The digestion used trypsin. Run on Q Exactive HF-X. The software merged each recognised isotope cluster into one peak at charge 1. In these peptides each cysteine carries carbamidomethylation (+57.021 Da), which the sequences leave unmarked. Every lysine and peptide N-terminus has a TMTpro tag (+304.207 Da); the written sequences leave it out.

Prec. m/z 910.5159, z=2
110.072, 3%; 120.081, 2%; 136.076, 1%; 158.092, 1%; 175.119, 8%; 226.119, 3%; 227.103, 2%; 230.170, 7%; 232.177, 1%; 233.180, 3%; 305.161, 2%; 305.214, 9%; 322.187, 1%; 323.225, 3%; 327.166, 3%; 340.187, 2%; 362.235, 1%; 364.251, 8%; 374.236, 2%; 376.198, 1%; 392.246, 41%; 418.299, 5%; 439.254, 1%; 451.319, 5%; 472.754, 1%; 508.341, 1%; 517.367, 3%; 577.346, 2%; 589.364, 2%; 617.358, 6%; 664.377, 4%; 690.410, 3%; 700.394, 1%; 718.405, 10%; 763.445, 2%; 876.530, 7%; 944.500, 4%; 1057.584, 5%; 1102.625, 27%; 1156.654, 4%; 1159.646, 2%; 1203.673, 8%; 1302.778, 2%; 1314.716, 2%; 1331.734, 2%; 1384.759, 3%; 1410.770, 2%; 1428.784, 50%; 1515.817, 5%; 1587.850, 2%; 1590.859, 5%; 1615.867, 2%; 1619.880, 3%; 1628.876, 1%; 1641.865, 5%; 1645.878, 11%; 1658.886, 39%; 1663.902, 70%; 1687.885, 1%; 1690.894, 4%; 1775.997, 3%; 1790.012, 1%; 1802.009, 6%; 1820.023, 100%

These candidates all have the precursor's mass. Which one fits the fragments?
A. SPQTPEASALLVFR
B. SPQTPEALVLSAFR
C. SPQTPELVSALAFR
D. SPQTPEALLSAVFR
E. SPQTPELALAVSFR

C fits best.

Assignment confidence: 99%
Peak labels: 1820.023 (p) | 1428.784 (y13) | 392.246 (b1) | 1102.625 (y10) | 718.405 (b4) | 305.214 (cleaved tag) | 364.251 (a1) | 1203.673 (y11) | 175.119 (y1) | 876.530 (y8) | 617.358 (b3) | 1057.584 (b7) | 1156.654 (b8) | 664.377 (y6) | 944.500 (b6) | 690.410 (a4) | 327.166 (int. PQT) | 763.445 (y7) | 1331.734 (y12) | 1410.770 (b11-NH3) | 1314.716 (b10) | 120.081 (F immonium) | 340.187 (int. PEL) | 305.161 (y2-NH3) | 589.364 (a3) | 577.346 (y5) | 1628.876 (b13-NH3) | 322.187 (y2) | 158.092 (y1-NH3) | 439.254 (int. PELV) | 700.394 (b4-H2O) | 376.198 (y3-NH3)